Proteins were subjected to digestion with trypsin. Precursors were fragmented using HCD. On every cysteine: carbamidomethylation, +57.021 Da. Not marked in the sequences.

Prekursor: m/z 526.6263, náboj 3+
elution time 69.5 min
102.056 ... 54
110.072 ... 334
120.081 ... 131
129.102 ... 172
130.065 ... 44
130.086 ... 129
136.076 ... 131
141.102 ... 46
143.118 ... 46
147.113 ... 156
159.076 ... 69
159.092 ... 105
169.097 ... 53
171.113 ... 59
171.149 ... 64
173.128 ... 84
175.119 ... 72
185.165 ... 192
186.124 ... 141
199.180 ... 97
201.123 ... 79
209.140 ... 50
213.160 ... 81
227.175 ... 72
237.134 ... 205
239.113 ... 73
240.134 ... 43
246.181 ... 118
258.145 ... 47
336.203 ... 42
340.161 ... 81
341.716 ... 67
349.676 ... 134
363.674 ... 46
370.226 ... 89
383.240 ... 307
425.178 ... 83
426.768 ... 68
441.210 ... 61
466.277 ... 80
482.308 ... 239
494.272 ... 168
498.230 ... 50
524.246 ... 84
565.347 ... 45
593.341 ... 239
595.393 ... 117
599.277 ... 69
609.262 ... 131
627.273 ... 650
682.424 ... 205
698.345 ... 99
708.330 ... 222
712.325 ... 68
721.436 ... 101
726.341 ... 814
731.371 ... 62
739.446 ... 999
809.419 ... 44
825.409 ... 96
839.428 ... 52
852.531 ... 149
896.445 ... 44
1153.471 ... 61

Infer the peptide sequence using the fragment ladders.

The neutral mass calculated from the precursor m/z 526.6263 and charge 3+ is 1576.857 Da.

The y-ion series, read from the C-terminus, with a start of 19.018 (water plus a proton):
y1 147.113: +128.095 = K
y2 246.181: +99.068 = V
y3 383.240: +137.059 = H
y4 482.308: +99.068 = V
y5 595.393: +113.085 = L/I
y6 682.424: +87.031 = S
y7 739.446: +57.022 = G
y8 852.531: +113.085 = L/I
What is left from the last y ion to MH+: 725.33 = a gap, left open

b-ion ladder, read starting at the N-terminus, from a single proton (1.007):
b ion 340.161: +339.154 = a gap, left open
b ion 441.210: +101.049 = T
b ion 498.230: +57.020 = G
b ion 627.273: +129.043 = maybe E
b ion 726.341: +99.068 = V
b ion 839.428: +113.087 = L/I
b ion 896.445: +57.017 = G

Partial sequence: <339.154>TG<129.043>VLGSLVHVK. L stands for leucine or isoleucine, which have the same mass.

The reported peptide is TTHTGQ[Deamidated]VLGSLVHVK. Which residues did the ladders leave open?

339.154 = TTH (calculated 339.154)
129.043 = Q[Deamidated] (calculated 129.043)
The peptide's calculated mass is 1576.857 Da.

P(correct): 99%
Interpreted peaks: y1 (147.113) | y2 (246.181) | y3 (383.240) | y4 (482.308) | y5 (595.393) | y6 (682.424) | y6++ (341.716) | y7 (739.446) | y7++ (370.226) | y8 (852.531) | y8++ (426.768) | b3 (340.161) | b4 (441.210) | b5 (498.230) | b6 (627.273) | b7 (726.341) | b7++ (363.674) | b8 (839.428) | b9 (896.445) | y1-H2O (129.102) | y1-NH3 (130.086) | y7-H2O (721.436) | b6-H2O (609.262) | b7-H2O (708.330) | a6 (599.277) | a7 (698.345) | internal LG-CO (143.118) | internal TG (159.076) | internal LG (171.113) | internal SL-CO (173.128) | internal VL-CO (185.165) | internal SL (201.123) | internal VH-CO (209.140) | internal VL (213.160) | internal VH (237.134) | internal TH (239.113) | internal LGS-H2O (240.134) | internal LGS (258.145) | internal VHV (336.203) | internal HTGQ[Deamidated] (425.178) | H immonium (110.072)